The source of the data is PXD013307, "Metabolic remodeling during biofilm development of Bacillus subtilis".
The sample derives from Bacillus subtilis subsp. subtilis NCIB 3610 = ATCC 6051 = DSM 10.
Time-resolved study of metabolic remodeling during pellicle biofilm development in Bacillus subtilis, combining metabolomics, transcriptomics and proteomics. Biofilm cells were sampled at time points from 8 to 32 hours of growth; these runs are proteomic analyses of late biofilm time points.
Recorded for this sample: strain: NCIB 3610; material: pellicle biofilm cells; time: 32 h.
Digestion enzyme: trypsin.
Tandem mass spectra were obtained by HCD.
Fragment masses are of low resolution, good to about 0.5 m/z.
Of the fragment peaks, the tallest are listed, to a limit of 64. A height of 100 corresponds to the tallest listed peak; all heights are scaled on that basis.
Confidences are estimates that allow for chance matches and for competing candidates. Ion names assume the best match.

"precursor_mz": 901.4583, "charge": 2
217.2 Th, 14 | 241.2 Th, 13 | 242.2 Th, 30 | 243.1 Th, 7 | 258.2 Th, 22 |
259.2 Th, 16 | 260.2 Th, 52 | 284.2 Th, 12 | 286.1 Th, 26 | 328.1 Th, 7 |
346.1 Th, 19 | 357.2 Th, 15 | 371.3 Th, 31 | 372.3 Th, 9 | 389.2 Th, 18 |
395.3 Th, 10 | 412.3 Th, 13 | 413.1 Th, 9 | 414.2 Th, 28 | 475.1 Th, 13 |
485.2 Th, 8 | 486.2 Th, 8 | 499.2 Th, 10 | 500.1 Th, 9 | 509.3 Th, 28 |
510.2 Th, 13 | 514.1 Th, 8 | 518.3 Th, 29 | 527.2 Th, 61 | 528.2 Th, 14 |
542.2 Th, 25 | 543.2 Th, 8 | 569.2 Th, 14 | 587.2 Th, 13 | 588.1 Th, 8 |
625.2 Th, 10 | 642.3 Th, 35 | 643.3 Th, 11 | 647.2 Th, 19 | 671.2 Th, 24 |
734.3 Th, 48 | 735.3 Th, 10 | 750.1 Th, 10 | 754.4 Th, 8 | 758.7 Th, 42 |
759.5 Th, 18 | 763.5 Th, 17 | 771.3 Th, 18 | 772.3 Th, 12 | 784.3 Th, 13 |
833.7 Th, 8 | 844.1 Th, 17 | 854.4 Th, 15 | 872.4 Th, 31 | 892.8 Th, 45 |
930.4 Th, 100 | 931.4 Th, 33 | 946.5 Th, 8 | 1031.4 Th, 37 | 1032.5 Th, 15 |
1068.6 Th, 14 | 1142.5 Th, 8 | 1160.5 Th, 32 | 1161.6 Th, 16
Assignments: 242.2 y(2)-H2O; 258.2 a(3); 260.2 y(2); 286.1 b(3); 389.2 y(3); 414.2 b(4); 485.2 b(9)++; 499.2 a(5); 509.3 b(5)-H2O; 518.3 y(4); 527.2 b(5); 528.2 b(5) isotope; 642.3 b(6); 643.3 b(6) isotope; 647.2 y(5); 734.3 y(6); 735.3 y(6) isotope; 754.4 b(7)-NH3; 758.7 y(13)++; 771.3 b(7); 772.3 b(7) isotope; 844.1 y(15)++; 854.4 b(8)-H2O; 872.4 b(8); 892.8 prec-H2O++; 930.4 y(8); 931.4 y(8) isotope; 1031.4 y(9); 1032.5 y(9) isotope; 1068.6 b(10); 1142.5 y(10)-H2O; 1160.5 y(10); 1161.6 y(10) isotope
Leading candidate: N(deam)GIKLDETPVSEEELK, 98%
Molecular formula: C77H128N18O31
Precursor error: +1.5 ppm
Matched intensity: 69%
Measured neutral mass: 1800.902 Da